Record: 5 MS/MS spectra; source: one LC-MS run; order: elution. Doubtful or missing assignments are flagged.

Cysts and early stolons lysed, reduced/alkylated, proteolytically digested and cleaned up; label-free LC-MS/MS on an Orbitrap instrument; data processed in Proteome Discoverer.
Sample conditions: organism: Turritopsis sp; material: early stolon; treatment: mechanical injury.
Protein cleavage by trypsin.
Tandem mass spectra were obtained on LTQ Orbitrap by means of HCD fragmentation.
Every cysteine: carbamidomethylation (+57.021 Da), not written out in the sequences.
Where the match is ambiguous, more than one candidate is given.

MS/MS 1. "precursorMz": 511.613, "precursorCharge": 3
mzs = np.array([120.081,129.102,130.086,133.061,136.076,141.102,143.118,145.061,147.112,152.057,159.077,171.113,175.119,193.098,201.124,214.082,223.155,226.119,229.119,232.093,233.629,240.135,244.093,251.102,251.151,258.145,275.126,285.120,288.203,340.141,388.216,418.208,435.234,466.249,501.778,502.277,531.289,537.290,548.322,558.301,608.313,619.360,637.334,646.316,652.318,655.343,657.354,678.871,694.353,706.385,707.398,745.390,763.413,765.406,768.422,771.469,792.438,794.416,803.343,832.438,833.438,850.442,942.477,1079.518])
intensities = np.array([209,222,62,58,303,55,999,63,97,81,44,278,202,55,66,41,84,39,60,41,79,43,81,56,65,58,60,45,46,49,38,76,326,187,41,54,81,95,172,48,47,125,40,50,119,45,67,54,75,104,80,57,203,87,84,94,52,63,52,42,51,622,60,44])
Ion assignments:
175.119,y1 +R
466.249,y4 +PGH
233.629,y4^2
537.290,y5 +A
652.318,y6 +D
765.406,y7 +I
655.343,b5
768.422,b6 +I
531.289,y10-NH3^2
694.353,y12-NH3^2
637.334,b5-H2O
136.076,imm. Y
Best match: KYYVTIIDAPGHR
Match probability: 99%
Competing matches: -

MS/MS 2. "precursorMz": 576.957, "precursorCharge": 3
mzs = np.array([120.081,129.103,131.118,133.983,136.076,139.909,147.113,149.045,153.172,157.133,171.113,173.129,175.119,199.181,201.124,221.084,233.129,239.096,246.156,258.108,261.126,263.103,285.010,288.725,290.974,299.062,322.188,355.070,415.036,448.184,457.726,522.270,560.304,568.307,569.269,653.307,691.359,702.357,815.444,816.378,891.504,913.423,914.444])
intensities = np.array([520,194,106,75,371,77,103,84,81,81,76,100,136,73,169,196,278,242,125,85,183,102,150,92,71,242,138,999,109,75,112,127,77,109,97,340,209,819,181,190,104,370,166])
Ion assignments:
175.119,y1 +R
246.156,y2 +A
522.270,y4 +FE
653.307,y5 +M
816.378,y6 +Y
913.423,y7 +P
702.357,b6
815.444,b7 +I
120.081,imm. F
136.076,imm. Y
Best match: GRPLYDIPYMFEAR via the M+1 peak
Match probability: 99%
Competing matches: -

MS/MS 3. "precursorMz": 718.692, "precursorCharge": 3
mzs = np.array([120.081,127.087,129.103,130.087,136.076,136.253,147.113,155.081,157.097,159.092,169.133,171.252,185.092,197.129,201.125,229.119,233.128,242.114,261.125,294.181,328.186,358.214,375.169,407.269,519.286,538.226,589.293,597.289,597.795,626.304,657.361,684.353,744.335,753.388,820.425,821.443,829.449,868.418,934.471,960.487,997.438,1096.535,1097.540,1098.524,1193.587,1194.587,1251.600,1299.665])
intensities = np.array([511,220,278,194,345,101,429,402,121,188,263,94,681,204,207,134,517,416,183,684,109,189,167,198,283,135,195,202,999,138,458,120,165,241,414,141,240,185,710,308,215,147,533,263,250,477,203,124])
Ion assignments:
519.286,y5
753.388,y7 +SF
868.418,y8 +D
1096.535,y10 +VE
1193.587,y11 +P
597.289,y11^2
229.119,b2 +DL
829.449,b7
960.487,b8 +M
201.125,a2
120.081,imm. F
597.795,y11^2+i
1097.540,y10+i
1194.587,y11+i
Best match: DLDKPFLMPVEDSFSISGR via the M+1 peak
Match probability: 90%
Competing matches: -

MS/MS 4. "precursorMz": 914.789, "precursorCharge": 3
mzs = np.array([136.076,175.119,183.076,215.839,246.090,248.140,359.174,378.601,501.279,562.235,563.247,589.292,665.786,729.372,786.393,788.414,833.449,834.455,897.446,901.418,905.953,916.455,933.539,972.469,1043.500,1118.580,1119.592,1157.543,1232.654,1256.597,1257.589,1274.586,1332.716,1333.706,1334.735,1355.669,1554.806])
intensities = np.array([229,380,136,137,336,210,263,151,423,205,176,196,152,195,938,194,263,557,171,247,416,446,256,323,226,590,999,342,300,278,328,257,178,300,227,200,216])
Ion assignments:
175.119,y1 +R
501.279,y4 +PQT
1157.543,y11
1256.597,y12 +V
1355.669,y13 +V
246.090,b2 +NM
359.174,b3 +I
1274.586,b13
Best match: NMITGAAQMDGAILVVAAT[-18.0106]DGQMPQTR
Match probability: 40%
Competing matches: -

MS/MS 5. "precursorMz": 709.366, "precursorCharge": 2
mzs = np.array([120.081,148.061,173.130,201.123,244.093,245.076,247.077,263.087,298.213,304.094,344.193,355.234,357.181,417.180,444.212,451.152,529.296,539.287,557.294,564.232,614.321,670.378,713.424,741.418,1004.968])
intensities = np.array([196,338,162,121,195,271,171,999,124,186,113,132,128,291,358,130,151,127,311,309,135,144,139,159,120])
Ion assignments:
148.061,y1 +E
263.087,y2 +D
451.152,y4 +GM
564.232,y5 +L
201.123,b2 +SL
444.212,b4 +QD
557.294,b5 +I
670.378,b6 +I
741.418,b7 +A
245.076,y2-H2O
539.287,b5-H2O
173.130,a2
529.296,a5
713.424,a7
244.093,internal QD
247.077,internal MD
298.213,internal IIA
304.094,internal GMD
355.234,internal AILG
417.180,internal LGMD
Best match: SLQDIIAILGMDE
Match probability: 99%
Competing matches: -